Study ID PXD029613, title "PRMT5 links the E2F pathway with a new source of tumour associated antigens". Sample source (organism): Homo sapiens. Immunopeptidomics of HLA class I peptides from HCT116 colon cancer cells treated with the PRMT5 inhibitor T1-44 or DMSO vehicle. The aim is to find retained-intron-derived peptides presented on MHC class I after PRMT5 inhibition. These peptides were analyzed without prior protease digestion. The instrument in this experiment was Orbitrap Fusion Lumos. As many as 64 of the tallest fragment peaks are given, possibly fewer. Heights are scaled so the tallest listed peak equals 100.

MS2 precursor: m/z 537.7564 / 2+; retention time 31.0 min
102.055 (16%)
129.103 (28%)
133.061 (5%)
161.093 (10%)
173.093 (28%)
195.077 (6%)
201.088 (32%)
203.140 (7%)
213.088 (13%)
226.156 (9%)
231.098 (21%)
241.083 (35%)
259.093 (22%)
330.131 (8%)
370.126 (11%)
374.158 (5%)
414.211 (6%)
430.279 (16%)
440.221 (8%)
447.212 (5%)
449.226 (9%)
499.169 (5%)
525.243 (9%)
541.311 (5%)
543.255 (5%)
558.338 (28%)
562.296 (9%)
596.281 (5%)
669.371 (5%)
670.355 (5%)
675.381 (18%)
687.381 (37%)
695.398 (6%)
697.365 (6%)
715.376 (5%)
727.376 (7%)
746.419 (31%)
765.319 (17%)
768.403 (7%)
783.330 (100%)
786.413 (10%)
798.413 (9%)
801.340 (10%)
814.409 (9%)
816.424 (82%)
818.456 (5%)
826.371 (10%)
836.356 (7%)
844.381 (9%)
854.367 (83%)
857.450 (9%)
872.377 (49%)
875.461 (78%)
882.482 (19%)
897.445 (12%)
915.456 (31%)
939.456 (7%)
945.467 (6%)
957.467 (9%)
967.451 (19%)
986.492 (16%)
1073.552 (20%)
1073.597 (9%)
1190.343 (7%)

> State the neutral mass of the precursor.
(m/z − 1.00728) × 2 = 1073.498 Da.

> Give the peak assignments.
783.330 b6-18
854.367 b7-18
816.424 y7
872.377 b7
687.381 y6
241.083 b2-18
558.338 y5
259.093 b2
231.098 a2
967.451 b8-18
430.279 y4
102.055 a1
370.126 b3-18
801.340 b6
844.381 a7
798.413 y7-18
203.140 y2
945.467 y8
414.211 internal EQR
670.355 y6-17
543.255 internal EEQR
499.169 b4-18
541.311 y5-17
669.371 y6-18

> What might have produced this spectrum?
EEEEQRAIA
Confidence: confident, 99%

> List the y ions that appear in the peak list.
y2, y4, y5, y6, y7 and y8.

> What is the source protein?
Eukaryotic translation initiation factor 4 gamma 2 (EIF4G2, P78344), residues 195 to 203.

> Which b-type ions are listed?
b2, b6 and b7.